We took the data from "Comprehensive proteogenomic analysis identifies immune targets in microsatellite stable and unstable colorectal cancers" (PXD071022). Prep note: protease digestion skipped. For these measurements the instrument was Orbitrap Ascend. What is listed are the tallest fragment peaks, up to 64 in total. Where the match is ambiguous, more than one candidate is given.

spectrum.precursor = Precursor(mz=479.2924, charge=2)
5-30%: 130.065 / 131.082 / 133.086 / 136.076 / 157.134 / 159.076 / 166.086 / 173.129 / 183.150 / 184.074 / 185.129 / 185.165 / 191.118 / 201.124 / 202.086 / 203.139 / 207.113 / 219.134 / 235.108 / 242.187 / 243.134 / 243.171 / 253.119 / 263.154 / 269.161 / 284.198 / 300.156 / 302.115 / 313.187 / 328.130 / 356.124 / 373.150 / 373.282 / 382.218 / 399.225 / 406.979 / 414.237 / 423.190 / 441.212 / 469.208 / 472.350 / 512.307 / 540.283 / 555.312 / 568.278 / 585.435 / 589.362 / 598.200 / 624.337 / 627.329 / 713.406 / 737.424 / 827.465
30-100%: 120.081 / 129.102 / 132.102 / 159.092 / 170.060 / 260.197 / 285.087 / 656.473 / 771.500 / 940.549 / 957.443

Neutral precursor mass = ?
By the relation M = (m/z − 1.00728) × 2, M is 956.570 Da.

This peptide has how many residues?
A total of 8 residues.

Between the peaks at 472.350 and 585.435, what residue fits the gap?
For a gap of 113.085, the match is leucine or isoleucine (L/I), with residue mass 113.084.

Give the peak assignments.
y(1) (132.102), y(2) (260.197), y(3) (373.282), y(4) (472.350), y(5) (585.435), y(6) (656.473), y(7) (771.500), b(2) (302.115), b(3) (373.150), y(2)-H2O (242.187), y(2)-NH3 (243.171), int. ALV (284.198), int. DAL (300.156), int. DALV (399.225), imm(W) (159.092)

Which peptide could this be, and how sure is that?
WDALVIKL, near certain, 99%

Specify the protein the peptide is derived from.
StAR-related lipid transfer protein 7, mitochondrial (STARD7, Q9NQZ5), residues 192 to 199.

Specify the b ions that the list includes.
b2 and b3.